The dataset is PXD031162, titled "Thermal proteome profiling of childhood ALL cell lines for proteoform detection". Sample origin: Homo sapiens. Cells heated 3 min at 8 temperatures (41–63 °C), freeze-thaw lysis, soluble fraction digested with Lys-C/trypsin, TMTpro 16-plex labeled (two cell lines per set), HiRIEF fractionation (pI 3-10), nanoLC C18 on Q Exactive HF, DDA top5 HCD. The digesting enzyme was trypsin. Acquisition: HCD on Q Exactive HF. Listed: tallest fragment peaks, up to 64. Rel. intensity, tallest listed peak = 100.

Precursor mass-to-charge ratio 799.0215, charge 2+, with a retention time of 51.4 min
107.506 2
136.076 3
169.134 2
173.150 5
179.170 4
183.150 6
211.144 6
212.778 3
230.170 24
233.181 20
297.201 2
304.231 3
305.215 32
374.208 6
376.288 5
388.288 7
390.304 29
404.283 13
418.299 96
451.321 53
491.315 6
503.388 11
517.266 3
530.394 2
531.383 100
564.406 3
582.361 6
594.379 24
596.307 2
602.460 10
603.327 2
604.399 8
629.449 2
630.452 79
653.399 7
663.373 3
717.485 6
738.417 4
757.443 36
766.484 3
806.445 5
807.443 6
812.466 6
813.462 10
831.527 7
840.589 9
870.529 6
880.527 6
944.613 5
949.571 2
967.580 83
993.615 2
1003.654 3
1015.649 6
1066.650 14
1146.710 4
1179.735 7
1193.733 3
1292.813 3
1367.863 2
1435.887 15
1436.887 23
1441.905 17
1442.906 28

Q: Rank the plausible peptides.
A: [TMTpro]-LIVPIYE[Methyl]K[TMTpro], 90%

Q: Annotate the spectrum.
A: 451.32 = y1; 594.38 = y2; 757.44 = y3; 870.53 = y4; 967.58 = y5; 1066.65 = y6; 1179.74 = y7; 418.30 = b1; 531.38 = b2; 630.45 = b3; 840.59 = b5; 1003.65 = b6; 1146.71 = b7; 949.57 = y5-H2O; 390.30 = a1; 503.39 = a2; 602.46 = a3; 183.15 = internal PI-CO; 211.14 = internal PI; 374.21 = internal PIY; 517.27 = internal PIYE[Methyl]; 136.08 = immonium Y; 305.22 = intact tag

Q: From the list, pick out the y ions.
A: y1, y2, y3, y4, y5, y6 and y7.

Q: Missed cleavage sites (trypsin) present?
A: No, none.

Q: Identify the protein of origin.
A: Dedicator of cytokinesis protein 11 (DOCK11, Q5JSL3), residues 1721 to 1728.

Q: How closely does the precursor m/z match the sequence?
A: We calculate m/z 799.0147, so the error is +8.6 ppm.